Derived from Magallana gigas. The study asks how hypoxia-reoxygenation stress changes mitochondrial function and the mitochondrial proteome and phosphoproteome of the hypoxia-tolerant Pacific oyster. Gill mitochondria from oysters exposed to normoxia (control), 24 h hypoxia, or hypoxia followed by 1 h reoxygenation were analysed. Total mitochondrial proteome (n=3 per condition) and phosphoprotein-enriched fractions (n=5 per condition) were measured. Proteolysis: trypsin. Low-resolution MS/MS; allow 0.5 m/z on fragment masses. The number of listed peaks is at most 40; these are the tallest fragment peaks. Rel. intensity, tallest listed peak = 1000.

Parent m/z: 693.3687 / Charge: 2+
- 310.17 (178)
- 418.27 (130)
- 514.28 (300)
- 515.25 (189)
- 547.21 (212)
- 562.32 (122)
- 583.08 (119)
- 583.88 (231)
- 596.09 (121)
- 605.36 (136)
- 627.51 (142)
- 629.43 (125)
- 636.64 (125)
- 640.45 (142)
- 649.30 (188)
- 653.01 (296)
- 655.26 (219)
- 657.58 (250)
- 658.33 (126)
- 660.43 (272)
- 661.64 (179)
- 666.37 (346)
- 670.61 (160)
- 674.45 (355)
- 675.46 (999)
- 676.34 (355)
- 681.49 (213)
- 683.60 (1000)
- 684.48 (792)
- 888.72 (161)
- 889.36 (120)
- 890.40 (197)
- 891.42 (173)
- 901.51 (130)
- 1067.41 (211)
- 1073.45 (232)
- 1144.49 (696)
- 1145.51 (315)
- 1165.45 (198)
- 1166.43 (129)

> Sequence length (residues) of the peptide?
A total of 13 residues.

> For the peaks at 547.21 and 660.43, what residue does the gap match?
Taking the difference yields 113.22, in agreement with leucine or isoleucine (L/I), residue mass 113.08.

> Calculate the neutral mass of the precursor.
The neutral mass is 1384.723 Da, from (m/z − 1.00728) × 2.

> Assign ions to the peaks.
* 418.27 = y4+
* 547.21 = y5+
* 660.43 = y6+
* 901.51 = y8+
* 1073.45 = y10+
* 1144.49 = y11+
* 1067.41 = b10+
* 1165.45 = b11-NH3+
* 1145.51 = y11+ M+1
* 1166.43 = b11-NH3+ M+1

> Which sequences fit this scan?
LQAGDQLLEVDGK
Assignment confidence: firm

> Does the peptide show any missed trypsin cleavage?
The peptide contains none.

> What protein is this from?
Afadin (CGI_10020544, K1R9Y0), residues 1087 to 1099 (not unique: other genes encoding it, 2).

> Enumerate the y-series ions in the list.
y4, y5, y6, y8, y10 and y11.

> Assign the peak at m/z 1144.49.
mz=1144.49; ion=y11+; description=the last 11 residues (AGDQLLEVDGK), charge 1+